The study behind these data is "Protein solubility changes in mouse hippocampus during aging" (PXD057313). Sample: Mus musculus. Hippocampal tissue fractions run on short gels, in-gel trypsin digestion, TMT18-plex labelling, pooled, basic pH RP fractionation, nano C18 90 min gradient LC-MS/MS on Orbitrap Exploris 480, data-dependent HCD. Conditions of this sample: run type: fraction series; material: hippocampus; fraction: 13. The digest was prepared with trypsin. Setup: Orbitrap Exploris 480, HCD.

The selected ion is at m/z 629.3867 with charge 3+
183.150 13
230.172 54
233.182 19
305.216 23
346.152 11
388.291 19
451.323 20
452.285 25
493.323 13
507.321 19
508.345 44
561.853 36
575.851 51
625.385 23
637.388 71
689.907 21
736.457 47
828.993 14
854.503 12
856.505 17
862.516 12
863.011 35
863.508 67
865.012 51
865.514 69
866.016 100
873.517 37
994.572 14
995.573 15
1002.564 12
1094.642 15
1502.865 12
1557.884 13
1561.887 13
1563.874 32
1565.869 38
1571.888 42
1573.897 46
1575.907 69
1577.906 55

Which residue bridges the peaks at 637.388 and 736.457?
The step is 99.069; valine (V) has residue mass 99.068 and matches it.

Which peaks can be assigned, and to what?
305.216 is intact tag | 451.323 is y(1) | 452.285 is b(1) | 507.321 is b(3)²⁺ | 508.345 is y(2) | 575.851 is b(4)²⁺ | 625.385 is b(5)²⁺ | 637.388 is y(3) | 689.907 is b(6)²⁺ | 736.457 is y(4) | 873.517 is y(5) | 1002.564 is y(6)

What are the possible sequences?
[TMTpro]-FK[TMTpro]EHVEGK[TMTpro]
Confidence in the match: 0.99
Other contenders: -

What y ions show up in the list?
y1, y2, y3, y4, y5 and y6.

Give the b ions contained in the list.
b1, b3, b4, b5 and b6.

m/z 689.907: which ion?
The signal at m/z 689.907 corresponds to b(6)²⁺, namely the first 6 residues (FKEHVE), charge 2+.